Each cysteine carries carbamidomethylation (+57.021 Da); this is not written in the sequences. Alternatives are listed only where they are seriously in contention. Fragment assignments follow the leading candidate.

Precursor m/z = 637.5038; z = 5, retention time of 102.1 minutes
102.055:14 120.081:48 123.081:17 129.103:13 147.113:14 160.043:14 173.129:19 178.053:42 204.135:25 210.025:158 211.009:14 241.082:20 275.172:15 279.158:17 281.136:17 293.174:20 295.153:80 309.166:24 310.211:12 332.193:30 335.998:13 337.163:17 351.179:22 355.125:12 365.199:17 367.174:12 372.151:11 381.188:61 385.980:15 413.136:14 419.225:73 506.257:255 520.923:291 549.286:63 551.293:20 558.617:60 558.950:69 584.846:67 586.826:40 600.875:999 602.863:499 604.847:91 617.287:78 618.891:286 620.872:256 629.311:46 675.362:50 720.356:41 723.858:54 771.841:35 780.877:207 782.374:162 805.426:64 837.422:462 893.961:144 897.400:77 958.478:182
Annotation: 147.113: y1 +K, 204.135: y2 +G, 275.172: y3 +A, 332.193: y4 +G, 419.225: y5 +S, 506.257: y6 +S, 782.374: y8 +FE, 897.400: y9 +D, 723.858: b11++, 780.877: b12++ +N, 520.923: b12+++, 837.422: b13++ +L, 558.617: b13+++, 893.961: b14++ +L, 958.478: b15++ +E, 129.103: y1-H2O, 617.287: y7-H2O, 372.151: int(EGGQ), 102.055: Imm-E, 120.081: Imm-F, 558.950: b13+++ iso1
Best match: M(ox)RLEKEIETYHNLLEGGQEDFESSGAGK
Est. probability: 0.90
Modifications: oxidation on M1; Elemental formula: C135H211N37O50S; Mass error: -0.0 ppm; Bond coverage: 13 of 27; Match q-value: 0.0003; Protein: Keratin, type I cytoskeletal 9 (KRT9, P35527); Position in protein: 445-472; Species: Homo sapiens; Measured neutral mass: 3182.483 Da

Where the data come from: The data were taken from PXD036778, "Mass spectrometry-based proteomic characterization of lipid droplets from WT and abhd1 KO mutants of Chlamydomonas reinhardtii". This sample is of Chlamydomonas reinhardtii origin. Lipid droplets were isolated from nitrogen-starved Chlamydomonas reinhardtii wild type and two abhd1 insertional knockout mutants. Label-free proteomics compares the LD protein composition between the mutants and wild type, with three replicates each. Lipid droplets isolated by sucrose gradient flotation from French-press lysed N-starved cells, detergent and salt washed, trypsin digested, nanoLC-MS/MS on Q Exactive HF, label-free. The sample: material: isolated lipid droplets; treatment: nitrogen starvation; genotype: abhd1-1 knockout. The enzyme used for digestion was trypsin. The instrument was Q Exactive HF.